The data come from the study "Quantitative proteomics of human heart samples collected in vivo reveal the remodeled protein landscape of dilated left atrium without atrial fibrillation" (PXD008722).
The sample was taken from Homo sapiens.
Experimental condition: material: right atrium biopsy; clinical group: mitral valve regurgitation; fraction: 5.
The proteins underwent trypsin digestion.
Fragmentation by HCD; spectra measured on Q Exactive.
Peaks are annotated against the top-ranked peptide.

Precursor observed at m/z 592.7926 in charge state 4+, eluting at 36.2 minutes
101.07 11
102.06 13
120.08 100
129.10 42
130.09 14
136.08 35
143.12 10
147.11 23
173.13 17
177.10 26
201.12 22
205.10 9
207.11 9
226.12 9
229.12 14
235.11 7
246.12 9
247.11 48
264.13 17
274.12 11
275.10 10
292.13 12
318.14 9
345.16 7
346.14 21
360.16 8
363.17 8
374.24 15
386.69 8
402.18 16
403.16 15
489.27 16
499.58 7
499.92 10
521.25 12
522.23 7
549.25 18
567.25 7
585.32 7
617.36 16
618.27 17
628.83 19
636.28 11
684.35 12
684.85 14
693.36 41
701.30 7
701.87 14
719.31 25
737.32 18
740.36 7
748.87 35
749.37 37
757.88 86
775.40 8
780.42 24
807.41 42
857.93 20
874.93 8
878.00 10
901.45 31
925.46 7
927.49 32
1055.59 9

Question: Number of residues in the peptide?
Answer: It has 20 residues.

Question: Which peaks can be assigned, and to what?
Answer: y1 +K at 147.11 | y3 +NI at 374.24 | y4 +D at 489.27 | y5 +K at 617.36 | y6 +Y at 780.42 | y7 +F at 927.49 | y8 +K at 1055.59 | y9^2 +N at 585.32 | y10^2 +S at 628.83 | y11^2 +E at 693.36 | y12^2 +E at 757.88 | y13^2 +V at 807.41 | y14^2 +T at 857.93 | y15^2 +S at 901.45 | b2 +QY at 292.13 | b3 +A at 363.17 | b5 +GF at 567.25 | y1-H2O at 129.10 | y1-NH3 at 130.09 | y11-H2O^2 at 684.35 | y12-H2O^2 at 748.87 | y12-NH3^2 at 749.37 | b2-H2O at 274.12 | b2-NH3 at 275.10 | b3-H2O at 345.16 | b3-NH3 at 346.14 | b4-H2O at 402.18 | b4-NH3 at 403.16 | b5-H2O at 549.25 | b6-H2O at 636.28 | b7-H2O at 737.32 | a1 at 101.07 | a2 at 264.13 | internal TV-CO at 173.13 | internal GF-CO at 177.10 | internal TV at 201.12 | internal GF at 205.10 | internal YA-CO at 207.11 | internal VE at 229.12 | internal YA at 235.11 | immonium E at 102.06 | immonium F at 120.08 | immonium Y at 136.08 | y11-H2O^2 13C at 684.85

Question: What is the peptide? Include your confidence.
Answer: QYAGFSTVEESNKFYKDNIK - 99%

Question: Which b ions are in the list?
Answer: b2, b3 and b5.

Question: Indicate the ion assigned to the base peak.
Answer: The m/z 120.08 peak is immonium F, meaning the immonium ion of phenylalanine.